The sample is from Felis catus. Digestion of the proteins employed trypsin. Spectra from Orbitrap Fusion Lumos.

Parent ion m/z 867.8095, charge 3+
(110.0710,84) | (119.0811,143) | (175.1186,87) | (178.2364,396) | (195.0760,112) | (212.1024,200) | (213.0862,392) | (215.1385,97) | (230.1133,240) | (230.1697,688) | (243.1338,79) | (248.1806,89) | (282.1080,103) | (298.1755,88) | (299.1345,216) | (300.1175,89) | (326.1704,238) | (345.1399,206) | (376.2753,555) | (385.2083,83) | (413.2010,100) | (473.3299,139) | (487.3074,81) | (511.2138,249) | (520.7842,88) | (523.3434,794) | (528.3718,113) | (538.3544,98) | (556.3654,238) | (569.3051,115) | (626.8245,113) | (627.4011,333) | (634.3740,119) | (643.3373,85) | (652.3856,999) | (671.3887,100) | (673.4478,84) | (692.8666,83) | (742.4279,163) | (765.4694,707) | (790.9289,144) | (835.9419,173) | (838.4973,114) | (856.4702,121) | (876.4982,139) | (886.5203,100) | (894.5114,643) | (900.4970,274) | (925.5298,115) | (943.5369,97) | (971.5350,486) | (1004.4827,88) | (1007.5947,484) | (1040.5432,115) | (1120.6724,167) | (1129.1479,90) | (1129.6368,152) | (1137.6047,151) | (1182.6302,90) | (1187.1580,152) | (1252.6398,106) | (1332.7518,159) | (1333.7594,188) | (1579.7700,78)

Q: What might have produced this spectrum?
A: TQDPTK[TMT6plex]APNSPDILEIEFK[TMT6plex] 0.99

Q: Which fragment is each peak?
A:
- b(2)-H2O, 212.1024
- b(2)-NH3, 213.0862
- internal LE-CO, 215.1385
- b(2), 230.1133
- intact tag, 230.1697
- internal LE, 243.1338
- internal SPD-H2O, 282.1080
- internal PNS, 299.1345
- internal SPD, 300.1175
- internal PDI, 326.1704
- b(3), 345.1399
- y(1), 376.2753
- internal SPDI, 413.2010
- internal PNSPD, 511.2138
- y(2), 523.3434
- internal PTK[TMT6plex]-H2O, 538.3544
- internal PTK[TMT6plex], 556.3654
- b(10)-NH3 2+, 626.8245
- internal PTK[TMT6plex]A, 627.4011
- y(3)-H2O, 634.3740
- y(3), 652.3856
- internal DPTK[TMT6plex], 671.3887
- y(4), 765.4694
- internal PTK[TMT6plex]APN, 838.4973
- y(5)-H2O, 876.4982
- y(5), 894.5114
- b(6), 900.4970
- a(7), 943.5369
- b(7), 971.5350
- y(6), 1007.5947
- y(7), 1120.6724
- y(16) 2+, 1129.1479
- b(9), 1182.6302
- b(10)-NH3, 1252.6398
- y(9), 1332.7518
- y(9) isotope, 1333.7594

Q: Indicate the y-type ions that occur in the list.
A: y1, y2, y3, y4, y5, y6, y7, y9 and y16.

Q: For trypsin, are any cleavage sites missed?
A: Missed cleavages: 1; C-terminal to K6.